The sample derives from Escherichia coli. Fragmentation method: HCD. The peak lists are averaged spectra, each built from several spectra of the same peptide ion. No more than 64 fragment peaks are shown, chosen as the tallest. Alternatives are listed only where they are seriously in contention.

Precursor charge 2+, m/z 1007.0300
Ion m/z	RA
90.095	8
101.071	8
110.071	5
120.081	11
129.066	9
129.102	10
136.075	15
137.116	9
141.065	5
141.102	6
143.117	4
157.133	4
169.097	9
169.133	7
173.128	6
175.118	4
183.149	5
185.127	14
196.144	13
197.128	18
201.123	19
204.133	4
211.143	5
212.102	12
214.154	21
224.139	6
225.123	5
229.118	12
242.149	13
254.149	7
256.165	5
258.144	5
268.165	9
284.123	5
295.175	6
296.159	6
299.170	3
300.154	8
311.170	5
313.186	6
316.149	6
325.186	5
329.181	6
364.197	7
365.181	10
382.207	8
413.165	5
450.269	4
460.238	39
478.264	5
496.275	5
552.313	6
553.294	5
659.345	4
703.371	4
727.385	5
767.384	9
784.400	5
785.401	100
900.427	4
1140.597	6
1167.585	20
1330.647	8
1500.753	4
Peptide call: QIASLGIYPAVDPLDSTSR[Label:13C(6)15N(4)]
Match confidence: very strong
Runners-up: none
Elemental formula: C82[13C]6H143N19[15N]4O30
Matched intensity: 66%
Organism: Escherichia coli
Assigned peaks:
ion	m/z
y7	785.401
y4	460.238
a2	214.154
y11	1167.585
internal-SL	201.123
Imm-Y	136.075
y1	185.127
b2	242.149
internal-LD	229.118
y7-18	767.384
internal-PA	169.097
internal-PAV	268.165
a1	101.071
b4-18	382.207
y12	1330.647
y2-18	254.149
b6-18	552.313
internal-LDS	316.149
internal-SL-28	173.128
b3	313.186
b3-18	295.175
b3-17	296.159
b2-18	224.139
internal-ASLG	329.181
internal-PA-28	141.102
internal-PL-28	183.149
b5-17	496.275
internal-SLG	258.144
b6-17	553.294
internal-PL	211.143
b2-17	225.123
y14	1500.753
y8	900.427